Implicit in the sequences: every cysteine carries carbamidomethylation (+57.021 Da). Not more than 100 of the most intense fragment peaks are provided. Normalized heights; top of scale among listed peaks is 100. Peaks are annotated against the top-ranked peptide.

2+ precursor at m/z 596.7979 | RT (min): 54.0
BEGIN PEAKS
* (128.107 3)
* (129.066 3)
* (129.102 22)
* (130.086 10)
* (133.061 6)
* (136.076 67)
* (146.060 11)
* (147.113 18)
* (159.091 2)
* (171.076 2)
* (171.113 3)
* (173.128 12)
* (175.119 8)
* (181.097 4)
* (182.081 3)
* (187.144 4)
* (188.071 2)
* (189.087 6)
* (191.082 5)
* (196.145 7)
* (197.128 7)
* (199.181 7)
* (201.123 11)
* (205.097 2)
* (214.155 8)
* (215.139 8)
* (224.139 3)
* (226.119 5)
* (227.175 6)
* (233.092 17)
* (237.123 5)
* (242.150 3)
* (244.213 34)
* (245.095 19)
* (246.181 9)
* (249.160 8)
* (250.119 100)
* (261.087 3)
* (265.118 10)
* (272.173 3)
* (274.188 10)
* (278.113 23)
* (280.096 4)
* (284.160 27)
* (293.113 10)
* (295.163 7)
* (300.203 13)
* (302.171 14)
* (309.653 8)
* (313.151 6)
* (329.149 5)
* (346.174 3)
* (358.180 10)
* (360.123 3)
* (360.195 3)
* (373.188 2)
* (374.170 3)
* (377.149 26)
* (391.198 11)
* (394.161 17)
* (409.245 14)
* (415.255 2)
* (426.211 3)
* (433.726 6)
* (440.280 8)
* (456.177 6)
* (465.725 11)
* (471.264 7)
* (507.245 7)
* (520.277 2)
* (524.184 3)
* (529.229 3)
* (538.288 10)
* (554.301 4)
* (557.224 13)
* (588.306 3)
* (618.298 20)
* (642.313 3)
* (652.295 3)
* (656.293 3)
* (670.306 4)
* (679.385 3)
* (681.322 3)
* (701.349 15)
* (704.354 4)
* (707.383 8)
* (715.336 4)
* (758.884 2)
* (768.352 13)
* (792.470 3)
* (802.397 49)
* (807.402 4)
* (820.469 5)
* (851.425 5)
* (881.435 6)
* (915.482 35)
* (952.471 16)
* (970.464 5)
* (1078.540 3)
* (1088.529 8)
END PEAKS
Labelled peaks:
147.11	y1
246.18	y2
409.25	y3
538.29	y4
701.35	y5
802.40	y6
915.48	y7
1078.54	y8
278.11	b2
391.20	b3
129.10	y1-H2O
130.09	y1-NH3
520.28	y4-H2O
261.09	b2-NH3
373.19	b3-H2O
374.17	b3-NH3
250.12	a2
394.16	int. TYE
456.18	int. YEY
507.25	int. ITYE
557.22	int. TYEY
136.08	imm Y
Possible sequences: {"NYITYEYVK": "firm, 99%"}
PTMs: none | Mass error: +0.0 ppm | Share of listed intensity explained: 44% | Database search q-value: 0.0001 | Protein: Uncharacterized protein (EHI_020350, C4M7U7) | Position in protein: 56-64 | Protein's organism: Entamoeba histolytica

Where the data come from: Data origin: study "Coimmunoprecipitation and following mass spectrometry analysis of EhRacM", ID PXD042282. organism=Entamoeba histolytica HM-1:IMSS. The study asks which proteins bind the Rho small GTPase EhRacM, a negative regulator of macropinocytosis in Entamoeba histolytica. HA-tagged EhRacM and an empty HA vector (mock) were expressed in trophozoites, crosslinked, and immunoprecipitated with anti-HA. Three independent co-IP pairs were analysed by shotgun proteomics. Cleaved with trypsin. Instrument for these spectra: Orbitrap Fusion Lumos.